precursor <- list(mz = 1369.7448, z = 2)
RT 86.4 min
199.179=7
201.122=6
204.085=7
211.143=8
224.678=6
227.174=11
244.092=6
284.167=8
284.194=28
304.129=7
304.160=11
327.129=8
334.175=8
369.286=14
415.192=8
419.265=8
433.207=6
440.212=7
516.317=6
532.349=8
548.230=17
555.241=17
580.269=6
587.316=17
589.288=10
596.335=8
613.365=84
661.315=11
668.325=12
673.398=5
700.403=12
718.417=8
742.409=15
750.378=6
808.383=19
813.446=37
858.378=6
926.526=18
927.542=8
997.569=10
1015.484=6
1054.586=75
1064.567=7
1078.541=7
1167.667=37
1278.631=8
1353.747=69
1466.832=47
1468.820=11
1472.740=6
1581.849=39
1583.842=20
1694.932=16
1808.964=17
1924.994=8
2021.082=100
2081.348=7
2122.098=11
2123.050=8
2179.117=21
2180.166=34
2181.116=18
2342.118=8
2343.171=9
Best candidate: LLGLYGTPDNIDIWIGAIAEPLVER (very strong, 99%)
Formula: C127H200N30O37; Calculated monoisotopic mass: 2737.4691 Da; Error: +2.2 ppm; Matched intensity: 68%; Backbone bonds with an ion: 19 of 24; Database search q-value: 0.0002; Taxon: Homo sapiens; Observed mass: 2737.475 Da
Annotated peaks: 2021.082 = y18; 613.365 = y5; 1054.586 = y10; 1353.747 = y12; 1466.832 = y13; 1581.849 = y14; 813.446 = y7; 1167.667 = y11; 284.194 = b3; 2179.117 = y20; 926.526 = y8; 555.241 = int. PDNID; 1808.964 = y16; 1694.932 = y15; 742.409 = y6; 668.325 = int. PDNIDI; 700.403 = b7-H2O; 227.174 = b2; 2122.098 = y19; 304.160 = y2; 997.569 = y9; 211.143 = int. PL; 334.175 = int. GLY; 327.129 = int. PDN; 718.417 = b7; 596.335 = y5-NH3; 440.212 = int. PDNI; 199.179 = a2; 516.317 = y4

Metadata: The specimen is from Homo sapiens. Recorded for this sample: material: saliva. Proteins were proteolysed with trypsin. These are HCD spectra acquired on Q Exactive.